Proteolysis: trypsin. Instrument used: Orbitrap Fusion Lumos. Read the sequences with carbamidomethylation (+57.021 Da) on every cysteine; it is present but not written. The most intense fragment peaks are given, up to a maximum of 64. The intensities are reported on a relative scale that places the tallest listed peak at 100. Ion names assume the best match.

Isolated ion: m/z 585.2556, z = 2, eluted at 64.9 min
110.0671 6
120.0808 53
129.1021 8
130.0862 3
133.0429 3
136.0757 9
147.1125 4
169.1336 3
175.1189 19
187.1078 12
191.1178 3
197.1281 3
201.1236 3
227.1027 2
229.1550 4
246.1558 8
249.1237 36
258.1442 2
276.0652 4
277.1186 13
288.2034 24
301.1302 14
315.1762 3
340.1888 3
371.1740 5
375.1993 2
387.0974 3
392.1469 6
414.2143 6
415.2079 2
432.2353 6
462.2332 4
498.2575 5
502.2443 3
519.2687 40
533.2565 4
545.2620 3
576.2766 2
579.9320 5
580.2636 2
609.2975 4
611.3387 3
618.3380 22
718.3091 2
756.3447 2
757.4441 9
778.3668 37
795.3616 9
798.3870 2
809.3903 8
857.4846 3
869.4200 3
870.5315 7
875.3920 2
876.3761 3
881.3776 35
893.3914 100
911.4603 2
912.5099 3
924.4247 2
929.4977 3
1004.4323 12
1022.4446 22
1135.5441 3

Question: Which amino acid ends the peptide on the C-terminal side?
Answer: R (arginine).

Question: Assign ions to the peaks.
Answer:
m/z 893.3914: y(7)
m/z 120.0808: imm(F)
m/z 519.2687: y(4)
m/z 778.3668: y(6)
m/z 249.1237: a(2)
m/z 1022.4446: y(8)
m/z 618.3380: y(5)
m/z 175.1189: y(1)
m/z 277.1186: b(2)
m/z 1004.4323: y(8)-H2O
m/z 187.1078: VS internal
m/z 246.1558: y(2)
m/z 392.1469: b(3)
m/z 432.2353: y(3)
m/z 276.0652: DC internal
m/z 502.2443: y(4)-NH3
m/z 133.0429: imm(C(cam))
m/z 876.3761: y(7)-NH3
m/z 875.3920: y(7)-H2O
m/z 415.2079: y(3)-NH3

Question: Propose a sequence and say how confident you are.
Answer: FEDCVSWAR [99%]

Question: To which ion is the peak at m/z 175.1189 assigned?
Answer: The peak at m/z 175.1189 is assigned to y(1), which represents the last residue (R), charge 1+.

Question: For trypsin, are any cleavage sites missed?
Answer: No site was missed.

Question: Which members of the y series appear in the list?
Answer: y1, y2, y3, y4, y5, y6, y7 and y8.

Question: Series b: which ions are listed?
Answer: b2 and b3.